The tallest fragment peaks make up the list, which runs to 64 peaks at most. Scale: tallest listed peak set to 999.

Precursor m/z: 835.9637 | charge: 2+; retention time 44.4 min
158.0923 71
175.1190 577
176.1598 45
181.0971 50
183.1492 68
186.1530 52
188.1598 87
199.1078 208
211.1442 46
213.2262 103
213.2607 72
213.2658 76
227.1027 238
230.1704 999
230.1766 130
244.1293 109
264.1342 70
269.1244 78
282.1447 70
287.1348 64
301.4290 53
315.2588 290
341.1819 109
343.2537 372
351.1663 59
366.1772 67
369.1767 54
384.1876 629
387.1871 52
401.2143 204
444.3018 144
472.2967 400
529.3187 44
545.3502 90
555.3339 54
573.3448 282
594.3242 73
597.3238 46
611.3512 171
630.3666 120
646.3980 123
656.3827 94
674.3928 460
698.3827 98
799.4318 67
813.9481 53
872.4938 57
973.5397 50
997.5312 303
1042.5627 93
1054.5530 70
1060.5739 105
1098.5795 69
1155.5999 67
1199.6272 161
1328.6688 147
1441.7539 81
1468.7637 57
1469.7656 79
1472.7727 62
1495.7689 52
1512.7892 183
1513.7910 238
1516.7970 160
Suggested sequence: [TMT6plex]-LETTPTTSPLPER, very strong
Modified residues: a TMT 6/10/11-plex tag on the N-terminus
Precursor error: +2.3 ppm
Bonds covered: 9 of 12
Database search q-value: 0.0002
Protein match: Leucine-rich repeat-containing protein 7 (Lrrc7, Q80TE7)
Residues: 862-874
Protein's organism: Mus musculus
Observed mass: 1669.913 Da
Residues the ladder does not order: P5-T6, P9-L10, P11-E12
Annotated peaks:
  158.0923 y1-NH3
  175.1190 y1
  181.0971 int(TP-H2O)
  183.1492 int(PL-CO)
  199.1078 int(TP)
  211.1442 int(PL)
  227.1027 int(PE)
  230.1704 whole tag
  287.1348 y2-NH3
  315.2588 a1
  341.1819 y6-NH3++
  343.2537 b1
  384.1876 y3-NH3
  387.1871 int(PTTS)
  401.2143 y3
  444.3018 a2
  472.2967 b2
  545.3502 a3
  555.3339 b3-H2O
  573.3448 b3
  594.3242 y5-NH3
  597.3238 int(PTTSPL)
  611.3512 y5
  646.3980 a4
  656.3827 b4-H2O
  674.3928 b4
  698.3827 y6
  799.4318 y7
  872.4938 b6
  973.5397 b7
  997.5312 y9
  1042.5627 b8-H2O
  1060.5739 b8
  1098.5795 y10
  1199.6272 y11
  1328.6688 y12

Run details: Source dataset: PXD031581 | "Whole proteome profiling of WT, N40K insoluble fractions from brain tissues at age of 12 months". In terms of species, the sample is from Mus musculus. Insoluble proteome of hippocampus from 12-month-old wild-type and N40K transgenic mice (splicing-related Alzheimer's disease model) was profiled to find protein changes in insoluble fractions. Samples were TMT-multiplexed and fractionated by basic pH reverse-phase chromatography before LC-MS/MS. The sample: run type: fraction series; material: hippocampus; time: 12 months of age; extract: RIPA-insoluble fraction (8 M urea, 2% SDS); tmt mix: wild type and N40K transgenic; fraction: 35. Proteolysis: trypsin. Instrument: Q Exactive HF, HCD.